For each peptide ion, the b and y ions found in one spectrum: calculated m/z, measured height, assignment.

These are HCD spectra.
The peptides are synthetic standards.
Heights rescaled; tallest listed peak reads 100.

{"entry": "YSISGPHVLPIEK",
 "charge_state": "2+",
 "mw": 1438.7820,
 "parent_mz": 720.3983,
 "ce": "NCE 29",
 "ions": [[147.113,97,"y1"],[251.103,36,"b2"],[276.155,37,"y2"],[466.782,15,"y8 2+"],[486.292,98,"y4"],[495.293,22,"y9 2+"],[526.282,14,"b10 2+"],[538.809,64,"y10 2+"],[595.351,57,"y11 2+"],[599.376,22,"y5"],[638.867,58,"y12 2+"],[742.352,15,"b7"],[841.420,52,"b8"],[932.556,44,"y8"],[954.504,100,"b9"],[989.578,45,"y9"],[1051.557,12,"b10"],[1076.610,86,"y10"],[1164.641,44,"b11"],[1293.684,52,"b12"]]}

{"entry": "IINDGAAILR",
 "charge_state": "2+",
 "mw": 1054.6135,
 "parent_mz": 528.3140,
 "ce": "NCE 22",
 "ions": [[175.119,3,"y1"],[227.175,53,"b2"],[288.203,5,"y2"],[341.218,9,"b3"],[358.208,1,"y7 2+"],[401.287,4,"y3"],[415.230,8,"y8 2+"],[456.245,6,"b4"],[471.772,10,"y9 2+"],[472.324,9,"y4"],[513.267,1,"b5"],[543.361,4,"y5"],[584.304,2,"b6"],[600.383,16,"y6"],[655.341,1,"b7"],[715.410,13,"y7"],[768.425,1,"b8"],[829.453,100,"y8"],[881.509,1,"b9"],[942.537,6,"y9"]]}

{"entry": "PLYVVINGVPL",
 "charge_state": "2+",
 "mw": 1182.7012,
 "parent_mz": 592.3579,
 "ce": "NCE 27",
 "ions": [[132.102,2,"y1"],[211.144,2,"b2"],[229.155,100,"y2"],[374.207,6,"b3"],[473.276,15,"b4"],[572.344,15,"b5"],[685.428,6,"b6"],[856.493,9,"b8"],[955.561,3,"b9"]]}